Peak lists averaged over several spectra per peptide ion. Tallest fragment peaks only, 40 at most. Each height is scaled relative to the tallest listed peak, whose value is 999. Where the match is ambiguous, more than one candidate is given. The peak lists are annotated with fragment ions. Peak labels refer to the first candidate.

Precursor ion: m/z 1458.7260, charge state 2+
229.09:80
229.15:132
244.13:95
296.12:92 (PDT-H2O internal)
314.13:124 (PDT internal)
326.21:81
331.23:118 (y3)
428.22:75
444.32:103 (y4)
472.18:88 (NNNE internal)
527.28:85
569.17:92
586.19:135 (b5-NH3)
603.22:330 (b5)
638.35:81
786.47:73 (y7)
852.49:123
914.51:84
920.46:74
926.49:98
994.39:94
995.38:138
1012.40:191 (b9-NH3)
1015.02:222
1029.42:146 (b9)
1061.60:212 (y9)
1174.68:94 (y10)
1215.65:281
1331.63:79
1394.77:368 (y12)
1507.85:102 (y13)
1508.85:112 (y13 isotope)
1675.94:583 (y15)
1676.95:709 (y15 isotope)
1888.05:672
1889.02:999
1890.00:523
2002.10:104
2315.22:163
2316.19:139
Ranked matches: {"MNNNEPDTLPDPAIGYIFQNDILALK": "90%"}
Formula: C130H202N32O42S; Calculated mass: 2915.4375 Da; Bond coverage: 10 of 25

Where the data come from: The sample was prepared from Escherichia coli. The spectra were recorded with HCD fragmentation.